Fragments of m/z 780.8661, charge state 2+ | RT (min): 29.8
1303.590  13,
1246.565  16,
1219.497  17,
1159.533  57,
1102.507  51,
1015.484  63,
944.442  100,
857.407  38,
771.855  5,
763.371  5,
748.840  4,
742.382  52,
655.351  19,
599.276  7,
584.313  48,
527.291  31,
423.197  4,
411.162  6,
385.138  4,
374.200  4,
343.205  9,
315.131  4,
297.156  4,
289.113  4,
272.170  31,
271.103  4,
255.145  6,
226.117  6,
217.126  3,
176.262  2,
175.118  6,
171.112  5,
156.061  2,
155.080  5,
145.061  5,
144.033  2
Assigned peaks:
mz,ion
175.118,y1 +R
272.170,y2 +P
343.205,y3 +A
527.291,y5 +PS
584.313,y6 +G
655.351,y7 +A
742.382,y8 +S
857.407,y9 +D
944.442,y10 +S
1015.484,y11 +A
1102.507,y12 +S
1159.533,y13 +G
1246.565,y14 +S
1303.590,y15 +G
171.112,b2 +LG
255.145,y2-NH3
297.156,b4-H2O
599.276,b8-H2O
771.855,precursor-H2O(2+)
145.061,internal GS
155.080,internal GP
226.117,internal AGP
289.113,internal GSGS
Proposed sequence: LGSGSGSASDSAGPSAPR [firm]
Modified residues: none; Precursor mass error: +0.0 ppm; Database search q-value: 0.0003; Neutral mass: 1559.718 Da

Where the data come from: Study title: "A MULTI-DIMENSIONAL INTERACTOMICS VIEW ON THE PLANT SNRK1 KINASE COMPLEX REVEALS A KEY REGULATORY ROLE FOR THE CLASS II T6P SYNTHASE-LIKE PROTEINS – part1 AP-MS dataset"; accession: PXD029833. Source species: Arabidopsis thaliana. Digestion: trypsin.